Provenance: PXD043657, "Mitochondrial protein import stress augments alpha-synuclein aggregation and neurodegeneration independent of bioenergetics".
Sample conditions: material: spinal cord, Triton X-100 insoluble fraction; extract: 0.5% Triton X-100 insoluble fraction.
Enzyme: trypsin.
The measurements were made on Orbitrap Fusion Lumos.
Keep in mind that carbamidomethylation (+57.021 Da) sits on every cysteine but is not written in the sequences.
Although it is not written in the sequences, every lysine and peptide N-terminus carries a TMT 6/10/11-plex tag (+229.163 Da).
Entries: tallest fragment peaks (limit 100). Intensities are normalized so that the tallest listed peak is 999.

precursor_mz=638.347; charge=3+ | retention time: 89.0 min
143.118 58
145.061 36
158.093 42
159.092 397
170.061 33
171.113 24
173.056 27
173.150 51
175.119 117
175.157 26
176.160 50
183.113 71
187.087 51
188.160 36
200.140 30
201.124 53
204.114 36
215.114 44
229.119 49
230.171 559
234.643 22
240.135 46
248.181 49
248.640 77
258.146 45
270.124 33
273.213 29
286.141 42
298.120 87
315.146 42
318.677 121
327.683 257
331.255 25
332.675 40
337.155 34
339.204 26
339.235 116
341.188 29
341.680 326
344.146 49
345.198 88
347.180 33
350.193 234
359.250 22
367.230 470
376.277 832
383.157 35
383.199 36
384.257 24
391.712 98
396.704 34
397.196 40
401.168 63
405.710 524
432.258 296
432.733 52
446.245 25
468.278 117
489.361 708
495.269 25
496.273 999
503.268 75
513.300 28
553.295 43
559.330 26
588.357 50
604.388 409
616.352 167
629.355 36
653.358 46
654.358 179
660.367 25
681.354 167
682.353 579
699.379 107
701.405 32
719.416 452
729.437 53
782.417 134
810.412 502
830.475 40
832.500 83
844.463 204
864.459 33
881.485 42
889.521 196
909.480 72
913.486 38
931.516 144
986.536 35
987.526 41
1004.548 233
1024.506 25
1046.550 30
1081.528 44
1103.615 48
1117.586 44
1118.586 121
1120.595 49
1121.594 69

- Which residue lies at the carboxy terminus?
  Lysine [K].

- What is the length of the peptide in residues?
  The peptide has 12 residues.

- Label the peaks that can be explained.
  {"496.273": "b2", "376.277": "y1", "489.361": "y2", "682.353": "b3", "230.171": "cleaved tag", "405.710": "b4(2+)", "810.412": "b4", "367.230": "b1", "719.416": "y4", "604.388": "y3", "159.092": "Imm-W", "341.680": "b3(2+)", "1004.548": "y7", "889.521": "y6", "654.358": "a3", "782.417": "a4", "468.278": "a2", "339.235": "a1", "832.500": "y5", "248.640": "b2(2+)", "909.480": "b5", "401.168": "int N[Deamidated]GLD", "143.118": "int GL-CO", "201.124": "int LD-CO", "229.119": "int LD", "344.146": "int LDD", "1103.615": "y8", "1081.528": "b7", "286.141": "int N[Deamidated]GL", "881.485": "a5", "315.146": "int WQ", "987.526": "y7-NH3", "397.196": "b4-NH3(2+)", "332.675": "b3-H2O(2+)", "145.061": "int N[Deamidated]G-CO", "986.536": "y7-H2O", "396.704": "b4-H2O(2+)", "701.405": "y4-H2O", "173.056": "int N[Deamidated]G", "1024.506": "b6", "171.113": "int GL", "359.250": "y1-NH3"}

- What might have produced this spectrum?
  HEWQVN[Deamidated]GLDDIK (almost certain, 99%)

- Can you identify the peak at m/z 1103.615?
  The peak at m/z 1103.615 comes from y8, that is, the last 8 residues (VNGLDDIK), charge 1+.

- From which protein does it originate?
  Cofilin-2 (Cfl2, P45591), residues 133 to 144.

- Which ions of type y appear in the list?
  y1, y2, y3, y4, y5, y6, y7 and y8.

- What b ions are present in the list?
  b1, b2, b3, b4, b5, b6 and b7.